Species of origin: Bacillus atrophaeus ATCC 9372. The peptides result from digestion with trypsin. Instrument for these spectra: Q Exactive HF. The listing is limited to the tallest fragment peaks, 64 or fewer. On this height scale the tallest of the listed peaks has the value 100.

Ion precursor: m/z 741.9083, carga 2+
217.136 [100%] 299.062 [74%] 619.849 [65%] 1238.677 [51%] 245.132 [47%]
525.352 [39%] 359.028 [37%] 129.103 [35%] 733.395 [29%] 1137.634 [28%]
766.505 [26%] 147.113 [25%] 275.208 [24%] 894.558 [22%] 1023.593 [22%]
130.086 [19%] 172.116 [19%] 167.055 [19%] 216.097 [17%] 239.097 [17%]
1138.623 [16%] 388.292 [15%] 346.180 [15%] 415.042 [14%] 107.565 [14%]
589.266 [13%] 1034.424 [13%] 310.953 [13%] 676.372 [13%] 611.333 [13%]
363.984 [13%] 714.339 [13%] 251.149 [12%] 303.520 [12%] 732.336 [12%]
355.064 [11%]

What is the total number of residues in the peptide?
Residues: 12.

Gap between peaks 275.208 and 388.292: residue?
The interval measures 113.084 and matches leucine or isoleucine (L/I), residue mass 113.084.

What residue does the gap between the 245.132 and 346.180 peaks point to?
The match is threonine (T): gap 101.048, residue mass 101.048.

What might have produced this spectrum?
MLTNEQLQHLKK
Est. probability: 99%
Alternative assignments: none found

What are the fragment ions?
217.136  a2
619.849  y10 2+
1238.677  y10
245.132  b2
525.352  y4
129.103  y1-H2O
733.395  p-NH3 2+
1137.634  y9
147.113  y1
275.208  y2
894.558  y7
1023.593  y8
130.086  y1-NH3
216.097  int(TN)
388.292  y3
346.180  b3
589.266  b5
611.333  y10-NH3 2+
251.149  int(HL)

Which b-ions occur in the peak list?
b2, b3 and b5.

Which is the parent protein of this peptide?
Zinc finger DksA/TraR C4-type domain-containing protein (BATR1942_13230, A0ABN3ZFH5), residues 1 to 12.

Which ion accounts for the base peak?
The annotation at m/z 217.136 is a2, which stands for the first 2 residues (ML), charge 1+, minus CO.

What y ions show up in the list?
y1, y2, y3, y4, y7, y8, y9 and y10.